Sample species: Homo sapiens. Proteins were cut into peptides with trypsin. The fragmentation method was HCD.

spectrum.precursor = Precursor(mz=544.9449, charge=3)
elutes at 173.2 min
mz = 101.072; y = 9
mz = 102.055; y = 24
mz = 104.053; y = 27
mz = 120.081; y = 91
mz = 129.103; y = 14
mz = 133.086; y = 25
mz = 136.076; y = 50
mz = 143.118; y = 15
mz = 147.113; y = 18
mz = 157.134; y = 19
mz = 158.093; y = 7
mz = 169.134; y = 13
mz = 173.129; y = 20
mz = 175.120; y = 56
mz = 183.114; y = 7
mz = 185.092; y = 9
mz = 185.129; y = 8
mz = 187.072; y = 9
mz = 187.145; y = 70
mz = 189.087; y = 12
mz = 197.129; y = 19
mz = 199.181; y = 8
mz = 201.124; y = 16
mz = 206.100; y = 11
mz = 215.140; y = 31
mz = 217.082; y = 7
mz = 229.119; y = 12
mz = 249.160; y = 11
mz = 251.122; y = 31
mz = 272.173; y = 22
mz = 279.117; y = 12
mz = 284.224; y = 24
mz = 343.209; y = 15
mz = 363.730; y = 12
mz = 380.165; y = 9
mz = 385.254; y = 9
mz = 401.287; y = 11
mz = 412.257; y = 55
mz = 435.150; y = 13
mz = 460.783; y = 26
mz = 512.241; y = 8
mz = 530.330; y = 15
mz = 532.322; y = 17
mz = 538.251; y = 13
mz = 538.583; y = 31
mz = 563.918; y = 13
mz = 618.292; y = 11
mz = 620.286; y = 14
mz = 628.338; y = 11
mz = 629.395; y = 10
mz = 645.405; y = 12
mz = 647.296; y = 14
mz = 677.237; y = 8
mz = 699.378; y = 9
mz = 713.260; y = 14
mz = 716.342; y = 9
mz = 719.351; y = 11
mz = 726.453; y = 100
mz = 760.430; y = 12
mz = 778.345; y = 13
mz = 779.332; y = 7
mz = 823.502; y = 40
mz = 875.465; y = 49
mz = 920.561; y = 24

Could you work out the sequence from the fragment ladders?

Precursor neutral mass is 1631.813 Da (m/z 544.9449, charge state 3+).

y-ion ladder, read starting at the C-terminus, from H2O plus a proton (19.018):
y1 175.120: +156.102 = R
y3 401.287: +226.167 = a gap consistent with L/I + L/I
y4 530.330: +129.043 = E
y5 629.395: +99.065 = V
y6 726.453: +97.058 = P
y7 823.502: +97.049 = P
y8 920.561: +97.059 = P
Subtracting the last y ion from MH+: 712.26 = a gap, not read here

The b series goes from the N-terminus, and its starting value is a proton (1.007):
b2 279.117: +278.110 = tentatively D + Y, or F + M, order unknown
b3 380.165: +101.048 = T
b 713.260: +333.095 = tentatively M(+15.99) + W, order unknown

The steps fix [278.110 Da]T[333.095 Da]PPPVE[226.167 Da]R, where a mass stands for residues that they leave open.

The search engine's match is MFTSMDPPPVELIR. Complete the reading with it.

MF accounts for the 278.110 gap (calc. 278.109).
SMD accounts for the 333.095 gap (calc. 333.099).
LI accounts for the 226.167 gap (calc. 226.168).
Peptide mass: 1631.805 Da (calculated).

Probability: 99%
Fragment ions: 175.120 [y1] | 401.287 [y3] | 530.330 [y4] | 629.395 [y5] | 726.453 [y6] | 363.730 [y6++] | 823.502 [y7] | 412.257 [y7++] | 920.561 [y8] | 460.783 [y8++] | 279.117 [b2] | 380.165 [b3] | 713.260 [b6] | 158.093 [y1-NH3] | 251.122 [a2] | 169.134 [internal PV-CO] | 189.087 [internal TS] | 197.129 [internal PV] | 201.124 [internal VE-CO] | 229.119 [internal VE] | 102.055 [imm. E] | 104.053 [imm. M] | 120.081 [imm. F]